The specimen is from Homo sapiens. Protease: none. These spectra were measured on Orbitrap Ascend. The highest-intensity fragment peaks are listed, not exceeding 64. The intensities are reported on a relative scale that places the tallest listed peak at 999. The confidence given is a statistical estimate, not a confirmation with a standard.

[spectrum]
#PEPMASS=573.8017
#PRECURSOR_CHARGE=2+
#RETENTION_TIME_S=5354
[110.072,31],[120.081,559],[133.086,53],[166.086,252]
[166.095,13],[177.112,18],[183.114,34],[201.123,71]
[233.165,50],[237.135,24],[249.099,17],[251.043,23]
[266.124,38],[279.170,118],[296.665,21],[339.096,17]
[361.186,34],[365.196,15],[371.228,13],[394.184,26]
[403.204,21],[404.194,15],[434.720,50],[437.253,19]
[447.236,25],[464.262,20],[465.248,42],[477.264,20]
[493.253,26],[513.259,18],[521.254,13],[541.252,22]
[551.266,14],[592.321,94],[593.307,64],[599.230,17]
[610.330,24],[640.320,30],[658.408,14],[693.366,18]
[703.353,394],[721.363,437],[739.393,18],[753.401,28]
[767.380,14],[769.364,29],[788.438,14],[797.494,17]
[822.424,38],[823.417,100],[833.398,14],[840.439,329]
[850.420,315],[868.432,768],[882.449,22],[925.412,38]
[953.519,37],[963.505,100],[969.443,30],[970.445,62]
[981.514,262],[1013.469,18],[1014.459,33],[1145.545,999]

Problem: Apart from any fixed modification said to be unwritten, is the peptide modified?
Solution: None to report.

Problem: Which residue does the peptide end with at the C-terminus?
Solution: Phenylalanine, written F.

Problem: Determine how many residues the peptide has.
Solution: Residues: 9.

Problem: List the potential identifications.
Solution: EVVHQQFLF (0.99)

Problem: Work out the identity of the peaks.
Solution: b7 at 868.432, immonium F at 120.081, b6 at 721.363, b6-H2O at 703.353, a7 at 840.439, b7-H2O at 850.420, b8 at 981.514, y1 at 166.086, y2 at 279.170, b8-H2O at 963.505, a2 at 201.123, b5 at 593.307, b7++ at 434.720, b4 at 465.248, internal HQ at 266.124, a8 at 953.519, b6++ at 361.186, immonium H at 110.072, internal HQQ at 394.184, internal VHQQ at 493.253, b4-H2O at 447.236, internal VH at 237.135, internal HQQF at 541.252, internal VVHQ at 464.262, a4 at 437.253, a6 at 693.366, internal QQF at 404.194, internal VHQ at 365.196

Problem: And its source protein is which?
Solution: Metastasis-associated in colon cancer protein 1 (MACC1, Q6ZN28), residues 464 to 472.

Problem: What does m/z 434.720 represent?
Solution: The ion b7++ accounts for m/z 434.720: the first 7 residues (EVVHQQF), charge 2+.

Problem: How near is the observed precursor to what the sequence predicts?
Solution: Taking 573.8007 as the calculated m/z, the error equals +1.7 ppm.